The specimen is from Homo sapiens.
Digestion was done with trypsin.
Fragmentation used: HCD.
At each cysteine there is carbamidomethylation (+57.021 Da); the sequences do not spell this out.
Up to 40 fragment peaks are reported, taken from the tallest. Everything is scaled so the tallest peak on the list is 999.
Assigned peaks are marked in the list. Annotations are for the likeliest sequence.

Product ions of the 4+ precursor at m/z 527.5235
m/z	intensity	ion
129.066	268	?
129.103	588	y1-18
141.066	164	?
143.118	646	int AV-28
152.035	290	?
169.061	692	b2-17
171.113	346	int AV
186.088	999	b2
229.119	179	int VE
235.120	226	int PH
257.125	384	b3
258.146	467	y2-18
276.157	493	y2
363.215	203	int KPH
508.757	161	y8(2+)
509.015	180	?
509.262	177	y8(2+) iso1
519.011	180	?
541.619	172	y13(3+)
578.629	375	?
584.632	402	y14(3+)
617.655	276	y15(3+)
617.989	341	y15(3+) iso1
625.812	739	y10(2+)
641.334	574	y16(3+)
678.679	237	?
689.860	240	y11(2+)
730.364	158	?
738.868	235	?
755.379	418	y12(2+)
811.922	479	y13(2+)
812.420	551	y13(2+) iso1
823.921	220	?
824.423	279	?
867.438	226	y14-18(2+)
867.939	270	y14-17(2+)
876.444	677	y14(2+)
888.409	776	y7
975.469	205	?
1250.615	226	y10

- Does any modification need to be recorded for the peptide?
  Nope.

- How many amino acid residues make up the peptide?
  Residues: 18.

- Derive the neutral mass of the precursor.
  2106.065 Da, the result of (m/z minus 1.00728) times 4.

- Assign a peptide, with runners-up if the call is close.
  GQAVELMKPHKPDREDEK (near certain)

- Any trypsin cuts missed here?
  1, C-terminal to R14.

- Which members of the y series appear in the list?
  y2, y7, y8, y10, y11, y12, y13, y14, y15 and y16.